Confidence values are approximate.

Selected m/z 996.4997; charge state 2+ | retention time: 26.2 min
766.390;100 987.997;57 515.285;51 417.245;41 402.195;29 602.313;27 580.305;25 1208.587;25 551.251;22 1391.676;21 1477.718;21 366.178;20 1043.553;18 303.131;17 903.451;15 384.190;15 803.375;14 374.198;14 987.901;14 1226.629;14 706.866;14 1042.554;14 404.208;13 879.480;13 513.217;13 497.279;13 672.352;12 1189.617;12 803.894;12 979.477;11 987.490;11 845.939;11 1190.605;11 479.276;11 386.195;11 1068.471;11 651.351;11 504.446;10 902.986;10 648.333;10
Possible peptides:
- STGGVISSNFYIWYGNVK (0.99)
Mods: none
Precursor error: +3.0 ppm
Share of listed intensity explained: 63%
Neutral mass: 1990.985 Da
Order not shown by the fragments: S1-G4, S8-N9, G15-K18
Marked peaks: {"y4": 417.245, "y5": 580.305, "y6": 766.390, "y7": 879.480, "y8": 1042.554, "y9": 1189.617, "y12": 1477.718, "b4": 303.131, "b5": 402.195, "b6": 515.285, "b7": 602.313, "b9": 803.375, "b12": 1226.629, "b5-18": 384.190, "b6-18": 497.279, "b12-18": 1208.587, "parent-18^2": 987.490, "parent-17^2": 987.997}

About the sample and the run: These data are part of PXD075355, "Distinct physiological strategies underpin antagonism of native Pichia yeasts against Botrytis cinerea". The study's record names Pichia kudriavzevii and Pichia kluyveri. Sample details: material: cells from culture; treatment: mono-culture. Protein cleavage by trypsin. The instrument was timsTOF Pro.